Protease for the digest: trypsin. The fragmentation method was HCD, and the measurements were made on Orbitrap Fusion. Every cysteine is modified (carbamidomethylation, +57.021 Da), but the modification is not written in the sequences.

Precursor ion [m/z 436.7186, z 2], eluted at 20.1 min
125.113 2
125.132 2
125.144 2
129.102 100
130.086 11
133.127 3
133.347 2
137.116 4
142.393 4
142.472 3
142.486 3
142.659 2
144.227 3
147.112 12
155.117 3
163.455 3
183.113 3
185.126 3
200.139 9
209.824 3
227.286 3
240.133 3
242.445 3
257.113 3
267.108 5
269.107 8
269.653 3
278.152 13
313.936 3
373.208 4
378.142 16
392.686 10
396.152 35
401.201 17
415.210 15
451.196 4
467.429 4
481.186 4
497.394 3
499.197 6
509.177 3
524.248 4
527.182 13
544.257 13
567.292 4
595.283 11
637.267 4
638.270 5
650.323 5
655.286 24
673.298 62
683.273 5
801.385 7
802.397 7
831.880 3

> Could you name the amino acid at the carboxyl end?
K, lysine.

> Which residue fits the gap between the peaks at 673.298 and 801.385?
The gap comes to 128.087. The residue that fits is lysine (K), residue mass 128.095.

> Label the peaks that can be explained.
y(1) 147.112; y(2) 278.152; y(3) 415.210; y(4) 544.257; y(5) 673.298; y(6) 801.385; y(6)++ 401.201; b(2) 200.139; b(5) 595.283; y(1)-H2O 129.102; y(1)-NH3 130.086; y(5)-H2O 655.286; y(6)-NH3++ 392.686; b(2)-NH3 183.113; internal EH 267.108; internal HM 269.107; internal EEH-H2O 378.142; internal EEH 396.152; internal KEEH 524.248

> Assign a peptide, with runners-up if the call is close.
AKEEHMK
ID confidence: confident
Runners-up: -

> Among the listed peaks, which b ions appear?
b2 and b5.

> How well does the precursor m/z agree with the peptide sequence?
The deviation from the calculated m/z of 436.7184 is +0.5 ppm.